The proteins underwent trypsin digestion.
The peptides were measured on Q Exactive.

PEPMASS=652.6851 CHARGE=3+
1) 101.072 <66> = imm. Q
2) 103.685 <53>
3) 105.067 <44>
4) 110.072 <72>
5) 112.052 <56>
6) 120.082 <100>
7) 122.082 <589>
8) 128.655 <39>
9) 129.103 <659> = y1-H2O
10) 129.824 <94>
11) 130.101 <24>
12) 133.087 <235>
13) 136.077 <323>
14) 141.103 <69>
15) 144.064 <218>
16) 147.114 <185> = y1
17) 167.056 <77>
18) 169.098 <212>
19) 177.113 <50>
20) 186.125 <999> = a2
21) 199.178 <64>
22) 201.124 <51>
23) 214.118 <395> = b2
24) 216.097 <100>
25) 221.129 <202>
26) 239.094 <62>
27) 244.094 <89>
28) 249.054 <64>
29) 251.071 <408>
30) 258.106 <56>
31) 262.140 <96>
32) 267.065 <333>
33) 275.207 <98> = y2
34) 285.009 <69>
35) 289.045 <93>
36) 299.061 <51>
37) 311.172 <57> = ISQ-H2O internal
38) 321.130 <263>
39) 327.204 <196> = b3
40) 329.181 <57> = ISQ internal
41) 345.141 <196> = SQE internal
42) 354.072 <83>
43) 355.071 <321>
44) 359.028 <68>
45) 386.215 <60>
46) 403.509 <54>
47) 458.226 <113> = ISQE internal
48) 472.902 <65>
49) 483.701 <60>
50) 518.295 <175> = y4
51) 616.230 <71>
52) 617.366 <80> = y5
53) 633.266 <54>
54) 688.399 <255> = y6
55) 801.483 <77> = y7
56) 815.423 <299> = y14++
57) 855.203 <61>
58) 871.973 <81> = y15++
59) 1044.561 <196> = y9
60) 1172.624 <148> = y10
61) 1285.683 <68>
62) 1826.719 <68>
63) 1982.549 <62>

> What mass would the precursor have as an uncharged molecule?
1955.033 Da = 3 × (m/z − 1.00728).

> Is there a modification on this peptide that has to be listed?
No reportable modification.

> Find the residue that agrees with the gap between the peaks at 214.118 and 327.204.
The gap equals 113.086 and corresponds to leucine or isoleucine (L/I), which has a residue mass of 113.084.

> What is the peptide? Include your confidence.
1. NVISQEIQDQIAVQDKK [99%]

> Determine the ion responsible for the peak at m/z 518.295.
m/z 518.295: y4, the last 4 residues (QDKK), charge 1+.